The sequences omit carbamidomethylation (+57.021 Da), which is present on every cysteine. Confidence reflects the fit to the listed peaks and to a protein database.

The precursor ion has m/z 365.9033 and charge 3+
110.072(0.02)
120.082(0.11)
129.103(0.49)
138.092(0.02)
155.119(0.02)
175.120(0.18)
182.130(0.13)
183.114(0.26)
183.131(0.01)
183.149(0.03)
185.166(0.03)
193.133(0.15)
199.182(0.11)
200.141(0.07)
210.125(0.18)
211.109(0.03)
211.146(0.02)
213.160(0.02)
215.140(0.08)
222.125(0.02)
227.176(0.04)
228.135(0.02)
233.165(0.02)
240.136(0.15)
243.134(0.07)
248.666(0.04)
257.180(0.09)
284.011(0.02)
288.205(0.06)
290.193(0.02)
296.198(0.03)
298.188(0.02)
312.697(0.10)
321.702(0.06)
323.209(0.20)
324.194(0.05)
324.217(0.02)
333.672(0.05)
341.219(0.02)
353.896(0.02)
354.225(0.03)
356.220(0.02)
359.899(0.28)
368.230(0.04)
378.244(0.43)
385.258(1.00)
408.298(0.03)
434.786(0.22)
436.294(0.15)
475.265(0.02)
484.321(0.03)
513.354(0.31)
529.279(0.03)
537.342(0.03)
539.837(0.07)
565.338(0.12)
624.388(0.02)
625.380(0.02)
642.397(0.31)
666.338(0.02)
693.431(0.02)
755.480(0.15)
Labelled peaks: 175.120: y1 +R; 288.205: y2 +I; 385.258: y3 +P; 193.133: y3^2; 513.354: y4 +K; 257.180: y4^2; 642.397: y5 +E; 321.702: y5^2; 755.480: y6 +L; 378.244: y6^2; 434.786: y7^2 +I; 290.193: y7^3; 484.321: y8^2 +V; 228.135: b2 +QV; 341.219: b3 +I; 368.230: y3-NH3; 248.666: y4-NH3^2; 624.388: y5-H2O; 312.697: y5-H2O^2; 210.125: b2-H2O; 211.109: b2-NH3; 323.209: b3-H2O; 324.194: b3-NH3; 436.294: b4-H2O; 565.338: b5-H2O; 693.431: b6-H2O; 200.141: a2; 359.899: precursor-H2O^3; 183.149: internal-PI-CO; 185.166: internal-VI-CO; 199.182: internal-IL-CO; 211.146: internal-PI; 213.160: internal-VI; 215.140: internal-LE-CO; 227.176: internal-IL; 243.134: internal-LE; 356.220: internal-ILE
Assignment: QVILEKPIR
Certainty: confident
Competing matches: none close
Formula: C50H90N14O13 | Error: +6.3 ppm | Bonds covered: 8 of 8 | Organism: Homo sapiens | Measured neutral mass: 1094.688 Da | Order not shown by the fragments: none

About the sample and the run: The sample derives from Homo sapiens. Fragmentation technique: HCD.